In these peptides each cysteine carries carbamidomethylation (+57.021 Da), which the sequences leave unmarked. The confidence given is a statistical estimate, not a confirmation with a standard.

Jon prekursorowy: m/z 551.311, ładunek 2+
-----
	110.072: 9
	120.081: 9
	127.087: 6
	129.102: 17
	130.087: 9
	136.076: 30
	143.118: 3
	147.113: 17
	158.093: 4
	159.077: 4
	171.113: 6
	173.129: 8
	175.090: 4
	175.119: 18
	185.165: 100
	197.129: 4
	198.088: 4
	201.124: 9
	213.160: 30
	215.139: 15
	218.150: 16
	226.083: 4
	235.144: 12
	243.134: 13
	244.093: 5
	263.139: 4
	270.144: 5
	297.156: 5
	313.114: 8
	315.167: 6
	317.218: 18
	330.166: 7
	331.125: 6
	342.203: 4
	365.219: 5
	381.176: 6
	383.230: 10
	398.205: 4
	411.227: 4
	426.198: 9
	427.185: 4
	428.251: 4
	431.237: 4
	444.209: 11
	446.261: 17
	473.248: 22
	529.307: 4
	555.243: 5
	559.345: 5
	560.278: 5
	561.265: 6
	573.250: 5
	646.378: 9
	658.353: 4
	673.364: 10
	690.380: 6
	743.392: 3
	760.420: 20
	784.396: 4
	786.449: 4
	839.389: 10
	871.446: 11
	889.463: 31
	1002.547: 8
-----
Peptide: VLENSIEVAK
Match probability: 0.99
Modifications: none
Matched intensity: 62%
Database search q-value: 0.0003
Protein match: SFRICE_012792 (LOC118276220, A0A2H1VT37)
Residues whose order the peaks leave open: none
Fragment ions:
y1	147.113
y2	218.150
y3	317.218
y4	446.261
y5	559.345
y6	646.378
y7	760.420
y8	889.463
y9	1002.547
b2	213.160
b3	342.203
y1-H2O	129.102
y1-NH3	130.087
y2-NH3	201.124
y4-H2O	428.251
y7-NH3	743.392
y8-H2O	871.446
a2	185.165
int. VA-CO	143.118
int. VA	171.113
int. LE-CO	215.139
int. EN-H2O	226.083
int. LE	243.134
int. EN	244.093
int. NSI-H2O	297.156
int. ENS-H2O	313.114
int. NSI	315.167
int. SIE	330.166
int. ENS	331.125
int. LENS	444.209

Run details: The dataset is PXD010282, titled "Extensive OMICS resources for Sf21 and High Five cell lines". Species in the dataset: Spodoptera frugiperda and Trichoplusia ni. The sample: strain: Sf21; material: cells; extract: tryptic peptides, high pH reversed-phase prefractionated; method: MaxQuant Andromeda peak list, HCD FTMS. The peptides come from proteins digested with trypsin. Fragment m/z values are singly charged equivalents where a charge could be assigned, and as recorded otherwise.